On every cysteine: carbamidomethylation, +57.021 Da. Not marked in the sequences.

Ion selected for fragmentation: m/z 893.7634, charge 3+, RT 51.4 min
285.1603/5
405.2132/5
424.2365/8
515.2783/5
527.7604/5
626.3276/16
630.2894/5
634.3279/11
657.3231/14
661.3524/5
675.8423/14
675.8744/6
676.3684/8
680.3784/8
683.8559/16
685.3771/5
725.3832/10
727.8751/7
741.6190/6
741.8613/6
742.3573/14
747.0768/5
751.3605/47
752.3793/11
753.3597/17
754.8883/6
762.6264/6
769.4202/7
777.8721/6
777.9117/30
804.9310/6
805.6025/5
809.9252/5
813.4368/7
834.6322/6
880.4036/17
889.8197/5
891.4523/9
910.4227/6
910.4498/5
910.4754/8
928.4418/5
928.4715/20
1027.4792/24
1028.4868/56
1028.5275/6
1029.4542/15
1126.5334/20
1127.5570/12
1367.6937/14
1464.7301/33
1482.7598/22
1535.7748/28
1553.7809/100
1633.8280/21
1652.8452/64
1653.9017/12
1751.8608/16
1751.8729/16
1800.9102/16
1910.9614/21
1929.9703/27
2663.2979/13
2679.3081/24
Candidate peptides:
#1 AYHEQLSVPEITNAVFEPASM[+15.9949]MAK, about even, 45%
#2 AYHEQLSVPEITNAVFEPASMM[+15.9949]AK, about even, 40%
These differ only in where the modification sits.
Observed mass: 2678.268 Da
Assignments, assuming the first:
y(7) 751.3605
y(8) 880.4036
y(9) 1027.4792
y(10) 1126.5334
y(16) 1751.8608
b(6) 742.3573
b(8) 928.4418
b(11)++ 634.3279
b(13) 1482.7598
b(13)++ 741.8613
b(14) 1553.7809
b(15) 1652.8452
b(8)-H2O 910.4498
b(12)-H2O++ 675.8423
b(13)-H2O 1464.7301
b(14)-H2O 1535.7748
b(16)-H2O++ 891.4523
b(17)-H2O 1910.9614
prec 2679.3081
int NAV 285.1603

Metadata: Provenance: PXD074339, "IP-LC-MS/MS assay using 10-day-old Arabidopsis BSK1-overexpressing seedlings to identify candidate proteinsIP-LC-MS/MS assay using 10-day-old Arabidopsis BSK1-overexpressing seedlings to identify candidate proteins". The sample is from Arabidopsis thaliana. Sample conditions: material: seedlings; time: 10 days; extract: anti-GFP immunoprecipitation. Enzyme used for proteolysis: trypsin. The peptide ions were fragmented by CID; the mass spectrometer was timsTOF Pro.